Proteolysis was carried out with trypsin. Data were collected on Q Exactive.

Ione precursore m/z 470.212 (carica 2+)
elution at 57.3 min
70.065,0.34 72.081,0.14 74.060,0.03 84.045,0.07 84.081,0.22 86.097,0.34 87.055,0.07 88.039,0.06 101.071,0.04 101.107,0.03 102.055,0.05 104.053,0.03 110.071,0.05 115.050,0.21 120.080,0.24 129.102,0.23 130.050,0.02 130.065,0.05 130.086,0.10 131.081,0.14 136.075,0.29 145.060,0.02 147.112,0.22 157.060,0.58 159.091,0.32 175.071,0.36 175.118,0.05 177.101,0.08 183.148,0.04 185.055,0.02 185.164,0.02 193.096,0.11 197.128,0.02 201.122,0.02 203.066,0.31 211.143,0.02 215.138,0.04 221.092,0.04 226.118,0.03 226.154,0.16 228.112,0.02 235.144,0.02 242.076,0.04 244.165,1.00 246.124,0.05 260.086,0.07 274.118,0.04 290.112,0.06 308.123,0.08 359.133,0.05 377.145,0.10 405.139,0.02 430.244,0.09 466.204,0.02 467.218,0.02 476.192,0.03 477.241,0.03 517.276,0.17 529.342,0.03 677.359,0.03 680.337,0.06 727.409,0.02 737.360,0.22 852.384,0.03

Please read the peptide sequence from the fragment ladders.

With a charge of 2+, the precursor at m/z 470.212 amounts to 938.409 Da as a neutral molecule.

y series, read from the C-terminus, beginning at water plus a proton (19.018):
y1 147.112: +128.094 = K
y2 244.165: +97.053 = P
y3 430.244: +186.079 = W
y4 517.276: +87.032 = S
y5 680.337: +163.061 = Y
y6 737.360: +57.023 = G
y7 852.384: +115.024 = D
Last y ion to whole peptide (MH+): 87.03 = S

b ions in order from the N-terminus, measured from a proton (1.007):
b2 203.066: +202.059 = a gap that may be A + M, or D + S (this step gives no order)
b3 260.086: +57.020 = G

Peptide matched to the spectrum: SDGYSWPK, computed mass 938.413 Da.

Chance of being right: 0.99
Peak assignments:
70.065 imm P
84.081 imm K-NH3
88.039 imm D
101.107 imm K
129.102 y1-H2O
130.086 y1-NH3
136.075 imm Y
147.112 y1
159.091 imm W
175.071 a2
185.055 b2-H2O
193.096 internal GY-CO
203.066 b2
221.092 internal GY
226.154 y2-H2O
242.076 b3-H2O
244.165 y2
246.124 internal SW-CO
260.086 b3
274.118 internal SW
290.112 internal GYS-H2O
308.123 internal GYS
405.139 b4-H2O
430.244 y3
517.276 y4
680.337 y5
737.360 y6
852.384 y7